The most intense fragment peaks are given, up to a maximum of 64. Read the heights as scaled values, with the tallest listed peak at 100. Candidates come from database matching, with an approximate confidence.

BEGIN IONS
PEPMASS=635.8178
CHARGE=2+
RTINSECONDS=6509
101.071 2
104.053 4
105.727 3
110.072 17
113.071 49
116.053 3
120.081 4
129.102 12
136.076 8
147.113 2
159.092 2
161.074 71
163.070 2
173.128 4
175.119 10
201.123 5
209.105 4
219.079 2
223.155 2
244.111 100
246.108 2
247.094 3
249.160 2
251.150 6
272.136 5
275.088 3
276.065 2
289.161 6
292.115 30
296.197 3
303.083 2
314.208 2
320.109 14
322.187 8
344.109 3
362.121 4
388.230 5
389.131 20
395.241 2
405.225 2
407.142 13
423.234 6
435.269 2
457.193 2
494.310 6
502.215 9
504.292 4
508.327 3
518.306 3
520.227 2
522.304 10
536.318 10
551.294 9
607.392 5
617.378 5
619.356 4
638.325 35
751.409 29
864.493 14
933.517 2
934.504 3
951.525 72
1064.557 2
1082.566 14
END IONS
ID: M(+57.02)MSLLSYVNR 45%; (+57.02)-MMSLLSYVNR 45%
Too few site-determining ions to place the modification firmly.
Neutral mass: 1269.621 Da
Peak assignments (best match): y1 175.119 | y2 289.161 | y3 388.230 | y4 551.294 | y5 638.325 | y6 751.409 | y7 864.493 | y8 951.525 | y9 1082.566 | b2 320.109 | b3 407.142 | b4 520.227 | y2-NH3 272.136 | y8-H2O 933.517 | y8-NH3 934.504 | y9-H2O 1064.557 | b3-H2O 389.131 | b4-H2O 502.215 | a1 161.074 | a2 292.115 | internal SL-CO 173.128 | internal SL 201.123 | internal MS 219.079 | internal SLL-H2O 296.197 | internal SLL 314.208 | imm. M 104.053 | imm. Y 136.076

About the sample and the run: The sample is from Nematostella vectensis. The study compares proteomes, especially toxin abundances, across life stages of the sea anemone Nematostella vectensis. Unfertilized eggs (4 replicates) were re-run separately from other stages to avoid carry-over of abundant adult toxins, and one adult female sample was re-run for comparability with the earlier dataset. Digestion: trypsin. Tandem mass spectra were obtained on Q Exactive by means of HCD fragmentation.